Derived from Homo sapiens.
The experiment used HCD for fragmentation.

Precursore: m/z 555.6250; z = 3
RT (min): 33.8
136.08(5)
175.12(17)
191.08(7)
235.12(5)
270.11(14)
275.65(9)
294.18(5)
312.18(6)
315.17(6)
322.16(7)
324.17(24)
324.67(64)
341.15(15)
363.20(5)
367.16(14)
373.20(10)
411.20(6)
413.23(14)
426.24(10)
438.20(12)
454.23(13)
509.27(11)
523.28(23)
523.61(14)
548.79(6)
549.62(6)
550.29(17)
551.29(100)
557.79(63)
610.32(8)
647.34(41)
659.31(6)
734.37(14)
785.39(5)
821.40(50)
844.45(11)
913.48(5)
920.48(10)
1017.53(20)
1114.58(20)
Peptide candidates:
- PPGDALPPVSSPHTHR (99%)
Calculated monoisotopic mass: 1663.8431 Da
Intensity explained: 77%
Bond coverage: 12 of 15
Precursor neutral mass: 1663.853 Da
Marked peaks:
175.12	y1+
235.12	internal-PH
270.11	internal-PGD
275.65	y4++
294.18	internal-PPV
312.18	y2+
315.17	y5-H2O++
324.17	y5++
341.15	internal-PGDA
367.16	b4+
411.20	y7++
413.23	y3+
438.20	b5+
454.23	internal-PGDAL
509.27	y9++
548.79	y10-H2O++
549.62	p-H2O+++
550.29	y4+
551.29	b6+
557.79	y10++
647.34	y5+
734.37	y6+
821.40	y7+
844.45	b9+
913.48	b10-H2O+
920.48	y8+
1017.53	y9+
1114.58	y10+